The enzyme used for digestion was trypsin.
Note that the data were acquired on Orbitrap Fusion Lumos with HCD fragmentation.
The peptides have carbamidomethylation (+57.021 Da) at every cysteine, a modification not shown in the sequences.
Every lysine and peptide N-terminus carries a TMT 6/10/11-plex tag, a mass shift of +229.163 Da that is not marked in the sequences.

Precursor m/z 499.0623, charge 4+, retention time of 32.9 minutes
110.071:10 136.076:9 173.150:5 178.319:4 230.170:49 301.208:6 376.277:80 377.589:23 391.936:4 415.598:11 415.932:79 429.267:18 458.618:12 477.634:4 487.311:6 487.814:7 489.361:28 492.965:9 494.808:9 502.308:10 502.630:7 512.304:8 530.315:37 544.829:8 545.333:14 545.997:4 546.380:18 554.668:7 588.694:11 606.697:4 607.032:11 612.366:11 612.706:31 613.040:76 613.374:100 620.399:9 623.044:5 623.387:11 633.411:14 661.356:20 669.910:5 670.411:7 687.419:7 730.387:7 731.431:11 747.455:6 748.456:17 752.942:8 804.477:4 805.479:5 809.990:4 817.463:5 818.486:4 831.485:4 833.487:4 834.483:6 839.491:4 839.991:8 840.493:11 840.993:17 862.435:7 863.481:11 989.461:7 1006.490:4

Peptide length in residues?
9 amino acid residues.

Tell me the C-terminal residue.
Lysine (K).

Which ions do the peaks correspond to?
tag ion at 230.170, b1 at 301.208, y1 at 376.277, b4(3+) at 377.589, b5(3+) at 415.932, b6(3+) at 458.618, y2 at 489.361, p-NH3(4+) at 494.808, y3 at 620.399, b5(2+) at 623.387, b6(2+) at 687.419, y4-NH3 at 731.431, y4 at 748.456, b7(2+) at 752.942, y5 at 863.481

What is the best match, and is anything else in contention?
AKKDDQMLK, probability 99%
Likely co-fragmented peptide: AQTMSNSGIK [z=3] - b2 at 429.267, b3 at 530.315, y3 at 546.380, y4 at 633.411, b4 at 661.356, y5 at 747.455, b6 at 862.435, b8 at 1006.490